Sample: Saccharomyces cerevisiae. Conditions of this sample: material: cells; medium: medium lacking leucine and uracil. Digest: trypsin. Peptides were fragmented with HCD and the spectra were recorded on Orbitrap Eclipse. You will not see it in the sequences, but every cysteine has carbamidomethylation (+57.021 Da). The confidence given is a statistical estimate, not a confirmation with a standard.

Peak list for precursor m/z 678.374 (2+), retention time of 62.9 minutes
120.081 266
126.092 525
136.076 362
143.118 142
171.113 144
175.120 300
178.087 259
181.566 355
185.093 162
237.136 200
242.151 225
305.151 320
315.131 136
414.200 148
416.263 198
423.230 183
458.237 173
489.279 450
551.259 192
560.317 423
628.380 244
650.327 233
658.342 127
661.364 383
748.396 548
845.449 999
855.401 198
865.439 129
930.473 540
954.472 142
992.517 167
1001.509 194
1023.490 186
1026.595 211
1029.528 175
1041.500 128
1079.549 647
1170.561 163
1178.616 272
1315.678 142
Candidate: GLALAPEDMK[+42.0106]LR
Posterior probability: 90%
Modifications: acetylation on K10; Share of listed intensity explained: 19%; Bonds covered: 5 of 11; Source protein: Translocation protein SEC72 (SEC72, P39742); Position in protein: 166-177; Observed mass: 1354.733 Da
Explained peaks:
  175.120 y1+
  930.473 y7+
  1001.509 y8+
  171.113 b2+
  242.151 b3+
  143.118 a2+
  126.092 imm. K(ac)-NH3